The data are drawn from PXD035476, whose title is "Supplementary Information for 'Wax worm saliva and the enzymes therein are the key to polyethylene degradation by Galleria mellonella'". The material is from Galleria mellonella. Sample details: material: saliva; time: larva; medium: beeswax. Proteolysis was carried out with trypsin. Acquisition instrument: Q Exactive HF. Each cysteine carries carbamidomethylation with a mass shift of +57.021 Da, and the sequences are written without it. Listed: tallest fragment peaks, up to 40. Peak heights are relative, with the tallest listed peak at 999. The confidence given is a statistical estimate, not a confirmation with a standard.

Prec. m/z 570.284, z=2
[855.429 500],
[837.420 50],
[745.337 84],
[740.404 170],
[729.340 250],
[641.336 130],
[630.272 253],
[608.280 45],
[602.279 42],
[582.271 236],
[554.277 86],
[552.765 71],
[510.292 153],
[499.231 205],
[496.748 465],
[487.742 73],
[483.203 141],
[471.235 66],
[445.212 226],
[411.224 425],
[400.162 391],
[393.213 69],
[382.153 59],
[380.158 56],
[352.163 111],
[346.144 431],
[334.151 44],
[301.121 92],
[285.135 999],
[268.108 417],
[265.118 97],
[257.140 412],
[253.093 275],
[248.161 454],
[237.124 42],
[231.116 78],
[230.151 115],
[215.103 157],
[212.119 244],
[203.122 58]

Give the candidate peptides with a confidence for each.
- FHDVMVYTK: secure, 99%

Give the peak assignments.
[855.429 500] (y7),
[837.420 50] (y7-18),
[745.337 84] (?),
[740.404 170] (y6),
[729.340 250] (b6),
[641.336 130] (y5),
[630.272 253] (b5),
[608.280 45] (?),
[602.279 42] (a5),
[582.271 236] (?),
[554.277 86] (?),
[552.765 71] (?),
[510.292 153] (y4),
[499.231 205] (b4),
[496.748 465] (y8^2),
[487.742 73] (y8-18^2),
[483.203 141] (int. HDVM),
[471.235 66] (a4),
[445.212 226] (int. DVMV),
[411.224 425] (y3),
[400.162 391] (b3),
[393.213 69] (y3-18),
[382.153 59] (b3-18),
[380.158 56] (?),
[352.163 111] (int. HDV),
[346.144 431] (int. DVM),
[334.151 44] (?),
[301.121 92] (?),
[285.135 999] (b2),
[268.108 417] (?),
[265.118 97] (int. YT),
[257.140 412] (a2),
[253.093 275] (int. HD),
[248.161 454] (y2),
[237.124 42] (int. YT-28),
[231.116 78] (int. VM),
[230.151 115] (y2-18),
[215.103 157] (int. DV),
[212.119 244] (?),
[203.122 58] (int. VM-28)

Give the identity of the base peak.
The m/z 285.135 peak is b2, meaning the first 2 residues (FH), charge 1+.

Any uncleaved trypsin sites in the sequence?
The peptide contains none.